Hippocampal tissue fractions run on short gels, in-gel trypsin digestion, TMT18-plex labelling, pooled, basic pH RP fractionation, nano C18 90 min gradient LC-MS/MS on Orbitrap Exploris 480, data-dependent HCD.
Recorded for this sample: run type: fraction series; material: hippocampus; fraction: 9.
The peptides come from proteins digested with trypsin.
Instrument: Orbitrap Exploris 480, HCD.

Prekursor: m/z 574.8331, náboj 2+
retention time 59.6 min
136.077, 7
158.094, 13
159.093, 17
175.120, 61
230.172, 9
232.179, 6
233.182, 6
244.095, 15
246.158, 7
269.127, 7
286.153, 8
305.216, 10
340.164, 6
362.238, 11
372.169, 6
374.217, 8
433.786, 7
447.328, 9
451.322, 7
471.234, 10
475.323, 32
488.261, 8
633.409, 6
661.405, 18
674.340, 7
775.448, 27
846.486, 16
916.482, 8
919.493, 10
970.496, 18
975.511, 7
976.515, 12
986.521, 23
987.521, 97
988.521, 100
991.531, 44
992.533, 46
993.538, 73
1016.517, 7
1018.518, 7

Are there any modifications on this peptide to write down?
Yes. Modification entry: a TMTpro tag on the N-terminus.

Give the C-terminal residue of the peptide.
It is arginine (R).

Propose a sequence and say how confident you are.
[TMTpro]-GLWNAQR (confidence 99%)

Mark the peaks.
y1	175.120
y3	374.217
y4	488.261
y5	674.340
b1	362.238
b2	475.323
b3	661.405
b4	775.448
b5	846.486
y1-NH3	158.094
y2-NH3	286.153
y4-NH3	471.234
a2	447.328
a3	633.409
internal-WNA	372.169
imm(W)	159.093
whole tag	305.216